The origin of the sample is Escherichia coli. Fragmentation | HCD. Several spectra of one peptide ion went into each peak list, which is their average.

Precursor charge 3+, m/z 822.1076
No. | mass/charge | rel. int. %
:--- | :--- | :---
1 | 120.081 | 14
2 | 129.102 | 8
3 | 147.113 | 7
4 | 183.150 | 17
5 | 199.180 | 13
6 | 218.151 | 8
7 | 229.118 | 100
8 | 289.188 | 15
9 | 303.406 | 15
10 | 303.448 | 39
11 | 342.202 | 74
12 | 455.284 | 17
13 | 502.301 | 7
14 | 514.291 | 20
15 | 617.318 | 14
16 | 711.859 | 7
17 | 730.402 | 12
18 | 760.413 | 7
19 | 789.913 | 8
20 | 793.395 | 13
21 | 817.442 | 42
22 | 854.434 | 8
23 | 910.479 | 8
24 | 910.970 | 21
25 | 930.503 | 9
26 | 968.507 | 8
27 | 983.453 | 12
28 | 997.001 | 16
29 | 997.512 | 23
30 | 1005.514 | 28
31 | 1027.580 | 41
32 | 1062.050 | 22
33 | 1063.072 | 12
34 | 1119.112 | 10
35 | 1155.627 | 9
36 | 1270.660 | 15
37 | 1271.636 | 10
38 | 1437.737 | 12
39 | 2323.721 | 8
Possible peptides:
  DLLIW(+3.99)LEGHLDQPLSLDNVAAK, probability 99%
PTMs: oxidation to kynurenine on W5 | Molecular formula: C111H178N28O35 | Monoisotopic mass: 2463.3009 Da | Organism: Escherichia coli | Order not fixed by the main ion series: D1-L2, L6-L10, P13-L14, N18-V19
Peak annotations: 147.113 = y1, 218.151 = y2, 289.188 = y3, 502.301 = y5, 617.318 = y6, 730.402 = y7, 817.442 = y8, 1027.580 = y10, 514.291 = y10²⁺, 1155.627 = y11, 1270.660 = y12, 910.479 = y17²⁺, 1005.514 = y18²⁺, 1062.050 = y19²⁺, 229.118 = b2, 342.202 = b3, 455.284 = b4, 1437.737 = b12, 129.102 = y1-H2O, 997.001 = y18-NH3²⁺, 997.512 = y18-NH3²⁺ M+1